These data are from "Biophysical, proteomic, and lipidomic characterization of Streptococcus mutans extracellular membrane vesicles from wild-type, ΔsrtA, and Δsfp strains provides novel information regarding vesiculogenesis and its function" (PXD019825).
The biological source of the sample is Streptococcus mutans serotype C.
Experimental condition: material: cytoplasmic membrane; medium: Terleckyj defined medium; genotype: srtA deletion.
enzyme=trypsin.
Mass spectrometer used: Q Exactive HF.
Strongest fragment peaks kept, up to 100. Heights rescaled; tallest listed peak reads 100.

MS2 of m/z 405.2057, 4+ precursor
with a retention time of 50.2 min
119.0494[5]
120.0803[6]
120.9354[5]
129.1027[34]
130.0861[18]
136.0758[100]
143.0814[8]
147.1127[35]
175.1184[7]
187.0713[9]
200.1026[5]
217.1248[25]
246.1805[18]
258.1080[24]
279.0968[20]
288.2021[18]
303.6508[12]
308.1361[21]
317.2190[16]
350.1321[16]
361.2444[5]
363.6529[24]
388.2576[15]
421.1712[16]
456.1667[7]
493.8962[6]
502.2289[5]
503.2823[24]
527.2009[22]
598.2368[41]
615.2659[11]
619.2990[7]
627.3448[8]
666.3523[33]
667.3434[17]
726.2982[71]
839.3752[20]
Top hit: C[Carbamidomethyl]SAHAAQILYDAAVK (prob. 0.99)
Mods: carbamidomethylation on C1
Calculated mass: 1616.7981 Da
Share of listed intensity explained: 78%
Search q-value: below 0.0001
From protein: Aldehyde-alcohol dehydrogenase (adhE, A0AAX1K2M4)
Observed mass: 1616.794 Da
Residues the ladder does not order: C1-H4
Peak identities:
- imm. Y, 136.0758
- b7, 726.2982
- b6, 598.2368
- y1, 147.1127
- y1-H2O, 129.1027
- y6, 666.3523
- y5, 503.2823
- b7^2+, 363.6529
- internal-DAA, 258.1080
- b5, 527.2009
- internal-YD, 279.0968
- b8, 839.3752
- y2, 246.1805
- y1-NH3, 130.0861
- internal-YDAA, 421.1712
- internal-YDA, 350.1321
- y3, 317.2190
- y4, 388.2576
- internal-DA, 187.0713
- internal-AA, 143.0814
- b4, 456.1667
- internal-AQ, 200.1026